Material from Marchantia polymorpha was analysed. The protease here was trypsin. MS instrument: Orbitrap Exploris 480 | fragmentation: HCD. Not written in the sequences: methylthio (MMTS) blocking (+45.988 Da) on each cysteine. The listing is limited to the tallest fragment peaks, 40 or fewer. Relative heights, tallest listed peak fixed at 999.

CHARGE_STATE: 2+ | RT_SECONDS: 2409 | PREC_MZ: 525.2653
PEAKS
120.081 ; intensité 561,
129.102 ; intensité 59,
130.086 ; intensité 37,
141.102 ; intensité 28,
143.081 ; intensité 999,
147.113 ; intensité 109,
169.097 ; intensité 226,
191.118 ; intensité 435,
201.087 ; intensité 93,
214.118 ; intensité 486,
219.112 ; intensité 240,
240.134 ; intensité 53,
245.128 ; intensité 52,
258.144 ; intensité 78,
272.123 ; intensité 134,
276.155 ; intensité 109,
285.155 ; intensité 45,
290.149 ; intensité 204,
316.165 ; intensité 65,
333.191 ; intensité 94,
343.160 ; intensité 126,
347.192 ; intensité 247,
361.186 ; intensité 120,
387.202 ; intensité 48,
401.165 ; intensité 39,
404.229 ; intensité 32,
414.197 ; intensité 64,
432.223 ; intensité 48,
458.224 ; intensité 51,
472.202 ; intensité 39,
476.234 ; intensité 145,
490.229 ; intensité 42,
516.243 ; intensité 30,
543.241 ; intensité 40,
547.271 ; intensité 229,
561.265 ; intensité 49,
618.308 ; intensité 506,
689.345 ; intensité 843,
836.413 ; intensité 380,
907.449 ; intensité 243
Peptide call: AAAFAAAEAEK 99%
Mods: none
Theoretical neutral mass: 1048.5189 Da
Backbone bonds with an ion: 9 of 10
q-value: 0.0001
Neutral mass: 1048.516 Da
Residues the ladder does not order: none
Peak labels: y1+ = 147.113, y2+ = 276.155, y3+ = 347.192, y4+ = 476.234, y5+ = 547.271, y6+ = 618.308, y7+ = 689.345, y8+ = 836.413, y9+ = 907.449, b2+ = 143.081, b3+ = 214.118, b4+ = 361.186, b5+ = 432.223, y1-H2O+ = 129.102, y1-NH3+ = 130.086, y2-H2O+ = 258.144, y4-H2O+ = 458.224, a4+ = 333.191, a5+ = 404.229, int(AF-CO) = 191.118, int(AE) = 201.087, int(AF) = 219.112, int(AAE) = 272.123, int(AAF) = 290.149, int(AAAE) = 343.160, int(AEAE) = 401.165, immonium F = 120.081